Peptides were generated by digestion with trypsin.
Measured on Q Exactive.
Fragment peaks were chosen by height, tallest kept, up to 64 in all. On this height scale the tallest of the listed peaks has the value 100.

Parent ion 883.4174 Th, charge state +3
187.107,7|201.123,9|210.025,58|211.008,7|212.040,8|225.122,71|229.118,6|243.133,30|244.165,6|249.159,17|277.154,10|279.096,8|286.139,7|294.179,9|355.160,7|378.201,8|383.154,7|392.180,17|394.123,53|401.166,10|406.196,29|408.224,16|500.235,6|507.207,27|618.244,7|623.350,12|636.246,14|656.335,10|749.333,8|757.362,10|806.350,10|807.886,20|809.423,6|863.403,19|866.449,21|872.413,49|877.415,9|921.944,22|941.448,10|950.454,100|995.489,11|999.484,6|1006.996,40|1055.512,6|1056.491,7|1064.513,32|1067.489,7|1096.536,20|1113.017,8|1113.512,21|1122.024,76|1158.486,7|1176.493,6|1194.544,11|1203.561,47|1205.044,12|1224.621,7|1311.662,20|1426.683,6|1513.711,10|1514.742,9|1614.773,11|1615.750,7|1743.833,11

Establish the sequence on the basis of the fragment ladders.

Given a precursor m/z of 883.4174 and a charge of 3+, the neutral mass equals 2647.230 Da.

y ions read from the C-terminal end; the starting point is water plus a proton (19.018):
y2 294.179: +275.161 = a gap consistent with F + K
y3 408.224: +114.045 = N
y5 623.350: +215.126 = a gap consistent with K + S
y6 809.423: +186.073 = W
y7 866.449: +57.026 = G
y8 995.489: +129.040 = E
y9 1096.536: +101.047 = T
y10 1224.621: +128.085 = K
y11 1311.662: +87.041 = S
y12 1426.683: +115.021 = D
y13 1513.711: +87.028 = S
y14 1614.773: +101.062 = T
y15 1743.833: +129.060 = E
MH+ - last y ion: 904.40 = residues not identified by this step

b series | from N-terminus | start H+ (1.007):
b2 243.133: +242.126 = a gap consistent with E + L/I, or K + N
b3 406.196: +163.063 = Y
b5 636.246: +230.050 = tentatively D + D
b6 749.333: +113.087 = L/I
b7 806.350: +57.017 = G

From b 806.350, y 1743.833 and the neutral mass: 99.06 = V

What the steps support is <gap 242.126>Y<gap 230.050>LGVETSDSKTEGW<gap 215.126>N<gap 275.161>; they leave the rest open. Leu and Ile weigh the same, so both are written L.

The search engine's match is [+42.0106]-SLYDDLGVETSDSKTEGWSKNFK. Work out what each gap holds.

242.126 = [+42.0106]-SL (calculated 242.127)
230.050 = DD (calculated 230.054)
215.126 = SK (calculated 215.127)
275.161 = FK (calculated 275.163)
Calculated mass 2647.229 Da; observed 2647.230 Da.

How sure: very strong
Peak annotations: 201.12 -> internal-DL-28, 225.12 -> b2-18, 229.12 -> internal-DL, 243.13 -> b2, 277.15 -> y2-17, 279.10 -> internal-YD, 286.14 -> internal-DLG, 294.18 -> y2, 378.20 -> a3, 392.18 -> internal-LYD, 394.12 -> internal-YDD, 401.17 -> internal-DDLG, 406.20 -> b3, 408.22 -> y3, 507.21 -> internal-LYDD, 618.24 -> b5-18, 623.35 -> y5, 636.25 -> b5, 656.34 -> y11^2, 749.33 -> b6, 757.36 -> y13^2, 806.35 -> b7, 807.89 -> y14^2, 809.42 -> y6, 863.40 -> y15-18^2, 866.45 -> y7, 872.41 -> y15^2, 877.42 -> prec-18^3, 921.94 -> y16^2, 941.45 -> y17-18^2, 950.45 -> y17^2, 995.49 -> y8, 1007.00 -> y18^2, 1055.51 -> y19-18^2, 1064.51 -> y19^2, 1096.54 -> y9, 1113.02 -> y20-18^2, 1113.51 -> y20-17^2, 1122.02 -> y20^2, 1194.54 -> y21-18^2, 1203.56 -> y21^2, 1224.62 -> y10, 1311.66 -> y11, 1426.68 -> y12, 1513.71 -> y13, 1614.77 -> y14, 1743.83 -> y15